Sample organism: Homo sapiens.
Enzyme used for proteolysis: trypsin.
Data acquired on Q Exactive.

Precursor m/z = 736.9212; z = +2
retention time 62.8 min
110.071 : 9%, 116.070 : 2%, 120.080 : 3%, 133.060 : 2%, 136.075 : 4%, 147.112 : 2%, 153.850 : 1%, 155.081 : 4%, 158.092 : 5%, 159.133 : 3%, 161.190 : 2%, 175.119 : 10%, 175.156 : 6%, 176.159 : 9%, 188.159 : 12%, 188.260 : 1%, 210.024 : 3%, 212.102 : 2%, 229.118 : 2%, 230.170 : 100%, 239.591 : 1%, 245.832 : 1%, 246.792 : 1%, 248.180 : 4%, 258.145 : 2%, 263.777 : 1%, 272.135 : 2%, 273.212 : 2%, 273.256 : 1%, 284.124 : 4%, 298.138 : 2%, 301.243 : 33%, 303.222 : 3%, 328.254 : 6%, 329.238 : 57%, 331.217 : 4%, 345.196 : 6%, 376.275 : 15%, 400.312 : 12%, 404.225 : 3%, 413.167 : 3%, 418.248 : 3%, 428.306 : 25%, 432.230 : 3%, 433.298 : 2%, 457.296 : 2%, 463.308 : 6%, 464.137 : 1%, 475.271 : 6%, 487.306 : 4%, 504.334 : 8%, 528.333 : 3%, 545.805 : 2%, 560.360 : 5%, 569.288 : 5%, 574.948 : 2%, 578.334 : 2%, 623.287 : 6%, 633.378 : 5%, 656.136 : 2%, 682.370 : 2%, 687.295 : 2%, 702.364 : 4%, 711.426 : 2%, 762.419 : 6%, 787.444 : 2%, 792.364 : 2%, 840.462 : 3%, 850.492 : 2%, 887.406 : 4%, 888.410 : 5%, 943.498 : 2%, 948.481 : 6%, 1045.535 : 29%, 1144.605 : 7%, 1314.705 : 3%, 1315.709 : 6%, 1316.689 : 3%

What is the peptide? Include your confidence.
(+229.16)-VVPGEEEQK(+229.16) - confident, 99%

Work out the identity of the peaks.
  155.081 PG internal
  230.170 intact tag
  284.124 PGE internal
  301.243 a_1
  329.238 b_1
  376.275 y_1
  400.312 a_2
  413.167 PGEE internal
  428.306 b_2
  487.306 y_2-NH3
  504.334 y_2
  633.378 y_3
  711.426 b_5
  762.419 y_4
  840.462 b_6
  948.481 y_6
  1045.535 y_7
  1144.605 y_8

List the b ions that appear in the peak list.
b1, b2, b5 and b6.

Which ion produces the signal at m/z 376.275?
mz=376.275; ion=y_1; description=the last residue (K), charge 1+

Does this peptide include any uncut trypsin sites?
Missed sites: 0.